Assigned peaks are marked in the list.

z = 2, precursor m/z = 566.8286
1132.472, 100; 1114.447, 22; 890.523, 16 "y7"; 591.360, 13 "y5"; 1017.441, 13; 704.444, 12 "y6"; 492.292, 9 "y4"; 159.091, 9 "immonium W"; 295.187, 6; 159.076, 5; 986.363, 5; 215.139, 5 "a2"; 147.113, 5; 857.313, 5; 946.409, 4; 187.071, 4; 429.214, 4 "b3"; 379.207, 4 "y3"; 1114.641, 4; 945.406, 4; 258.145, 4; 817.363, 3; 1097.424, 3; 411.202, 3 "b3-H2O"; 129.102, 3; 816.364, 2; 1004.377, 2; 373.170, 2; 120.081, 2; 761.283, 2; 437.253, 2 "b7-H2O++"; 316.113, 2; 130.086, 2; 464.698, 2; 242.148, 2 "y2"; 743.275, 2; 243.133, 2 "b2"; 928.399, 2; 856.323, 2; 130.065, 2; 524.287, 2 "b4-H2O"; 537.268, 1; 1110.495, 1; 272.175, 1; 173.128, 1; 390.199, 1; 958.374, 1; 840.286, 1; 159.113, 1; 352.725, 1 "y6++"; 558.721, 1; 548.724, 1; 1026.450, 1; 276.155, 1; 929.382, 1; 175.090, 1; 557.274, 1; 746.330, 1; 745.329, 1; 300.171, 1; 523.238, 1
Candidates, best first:
#1 ELWLVIHGR[+10.0083]: very high, 99%
Modifications: a heavy SILAC label on R9
Molecular formula: C47[13C]6H83N11[15N]4O12
Calculated monoisotopic mass: 1131.6428 Da
Mass error: -0.2 ppm
Cleavages seen: 6 of 8
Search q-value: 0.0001
From protein: Cytochrome b5 type B (CYB5B, O43169)
Position in protein: 40-48
Taxon: Homo sapiens
Observed mass: 1131.643 Da

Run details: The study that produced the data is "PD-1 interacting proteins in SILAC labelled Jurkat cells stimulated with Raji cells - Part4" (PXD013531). Organism: Homo sapiens. The study identifies proteins that interact with PD-1 in Jurkat T cells expressing Twin-Strep-tagged PD-1 after contact with SILAC heavy-labelled Raji B cells, expressing or lacking PD-L1, that present the superantigen SEE. Cells were analysed before stimulation and after 2 min of stimulation, in three independent replicates. Sample conditions: strain: Jurkat T cells with heavy-labelled Raji B cells; material: PD-1-OST affinity-purified complexes from cell lysate; extract: Strep-Tactin affinity purification. The peptides come from proteins digested with trypsin. The instrument was Orbitrap Fusion Lumos. Fragments with a clear isotope pattern were recalculated as singly charged ions.